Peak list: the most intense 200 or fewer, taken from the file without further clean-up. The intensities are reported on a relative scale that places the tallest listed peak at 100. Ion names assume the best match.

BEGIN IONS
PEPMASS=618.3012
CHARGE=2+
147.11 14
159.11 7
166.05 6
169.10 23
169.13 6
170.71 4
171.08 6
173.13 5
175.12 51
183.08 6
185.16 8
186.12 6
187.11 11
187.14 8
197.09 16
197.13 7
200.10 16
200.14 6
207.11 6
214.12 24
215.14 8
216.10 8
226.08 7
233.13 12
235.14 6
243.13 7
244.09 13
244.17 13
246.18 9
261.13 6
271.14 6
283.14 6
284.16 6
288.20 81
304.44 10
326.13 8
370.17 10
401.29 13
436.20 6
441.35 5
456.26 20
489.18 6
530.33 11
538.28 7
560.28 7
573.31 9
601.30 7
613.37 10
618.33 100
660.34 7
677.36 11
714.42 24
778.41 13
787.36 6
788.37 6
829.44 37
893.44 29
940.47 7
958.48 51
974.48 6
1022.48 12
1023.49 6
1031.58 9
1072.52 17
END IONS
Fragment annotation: y1 175.12; y2 288.20; y3 401.29; y4 530.33; y5 677.36; y6 778.41; y7 893.44; y8 1022.48; b2 214.12; y5-NH3 660.34; y7-CH4SO 829.44; y8-CH4SO 958.48; y9-CH4SO 1072.52; b2-NH3 197.09; b3-NH3 326.13; a2 186.12
Matches:
#1 VNEDTM(ox)ELLR (0.50)
#2 VNEDTM(ox)ELIR (0.50)
Mass alone cannot separate the I and L versions.

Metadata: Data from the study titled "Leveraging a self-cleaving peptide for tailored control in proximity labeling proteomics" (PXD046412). The sample was prepared from Homo sapiens. Recorded for this sample: material: cells; extract: streptavidin pull-down of biotinylated proteins. Protease: trypsin. Run on Q Exactive HF. The software merged each recognised isotope cluster into one peak at charge 1.